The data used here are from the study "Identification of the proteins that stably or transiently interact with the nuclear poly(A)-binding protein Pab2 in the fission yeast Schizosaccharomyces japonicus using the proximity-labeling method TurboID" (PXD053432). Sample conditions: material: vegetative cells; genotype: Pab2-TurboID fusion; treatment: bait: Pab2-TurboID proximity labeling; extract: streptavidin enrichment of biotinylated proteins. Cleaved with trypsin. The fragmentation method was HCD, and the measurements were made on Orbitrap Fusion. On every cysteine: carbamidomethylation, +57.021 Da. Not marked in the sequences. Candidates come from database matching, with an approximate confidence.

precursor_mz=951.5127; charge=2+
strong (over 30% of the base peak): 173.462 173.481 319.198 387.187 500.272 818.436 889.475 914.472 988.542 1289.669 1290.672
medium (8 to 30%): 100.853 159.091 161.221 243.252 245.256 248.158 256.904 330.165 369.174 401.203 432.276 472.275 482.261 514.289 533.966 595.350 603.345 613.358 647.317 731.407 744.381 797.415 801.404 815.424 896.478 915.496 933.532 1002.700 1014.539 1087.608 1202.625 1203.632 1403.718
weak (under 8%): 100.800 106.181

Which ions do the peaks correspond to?
- 248.158: y2 +TK
- 319.198: y3 +A
- 432.276: y4 +I
- 603.345: y6 +GN
- 731.407: y7 +Q
- 818.436: y8 +S
- 889.475: y9 +A
- 988.542: y10 +V
- 1087.608: y11 +V
- 1202.625: y12 +D
- 1289.669: y13 +S
- 387.187: b4
- 500.272: b5 +L
- 613.358: b6 +I
- 815.424: b8 +SD
- 914.472: b9 +V
- 801.404: y8-NH3
- 369.174: b4-H2O
- 482.261: b5-H2O
- 595.350: b6-H2O
- 896.478: b9-H2O
- 472.275: a5
- 330.165: int. SEL
- 401.203: int. SDVV
- 1203.632: y12 13C
- 1290.672: y13 13C

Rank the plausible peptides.
AVSELISDVVASQGNIATK - high, 99%

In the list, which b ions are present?
b4, b5, b6, b8 and b9.